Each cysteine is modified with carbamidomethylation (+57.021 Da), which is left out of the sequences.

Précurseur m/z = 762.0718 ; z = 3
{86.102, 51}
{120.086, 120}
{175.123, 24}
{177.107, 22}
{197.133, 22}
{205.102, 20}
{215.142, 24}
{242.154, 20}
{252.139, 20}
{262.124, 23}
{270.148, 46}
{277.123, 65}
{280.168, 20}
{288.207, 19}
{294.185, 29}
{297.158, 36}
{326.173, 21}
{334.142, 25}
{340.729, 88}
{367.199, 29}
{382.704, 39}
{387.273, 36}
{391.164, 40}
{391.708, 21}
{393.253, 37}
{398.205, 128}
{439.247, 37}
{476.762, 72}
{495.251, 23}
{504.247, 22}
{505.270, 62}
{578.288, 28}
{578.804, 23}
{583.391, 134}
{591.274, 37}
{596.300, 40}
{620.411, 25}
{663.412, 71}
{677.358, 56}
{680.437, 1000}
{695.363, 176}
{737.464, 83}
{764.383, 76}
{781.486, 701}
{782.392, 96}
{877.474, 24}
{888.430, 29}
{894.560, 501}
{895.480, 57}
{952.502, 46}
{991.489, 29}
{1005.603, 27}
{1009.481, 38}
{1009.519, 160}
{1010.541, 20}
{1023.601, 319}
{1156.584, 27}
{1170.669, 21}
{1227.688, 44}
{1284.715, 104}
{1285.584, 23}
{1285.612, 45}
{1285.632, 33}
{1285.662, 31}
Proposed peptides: {"EPVLAAENKGTFVYILLIFM(+15.99)": "about even"}
Fragment annotation: 326.173 is b3, 439.247 is b4, 476.762 is b9(2+), 505.270 is b10(2+), 952.502 is b9, 1009.519 is b10

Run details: Biological source: Homo sapiens. Tryptic digest of 4 µg cell lysate injected directly onto a 2 m, 100 µm i.d. monolithic silica C18 capillary column; 8 h gradient at 500 nL/min; TripleTOF 5600; triplicate measurements. Recorded for this sample: strain: induced pluripotent stem cell line 606A1, passage 46; material: cell lysate. The enzyme used for digestion was trypsin. Measurements were performed with TripleTOF 5600 as the instrument.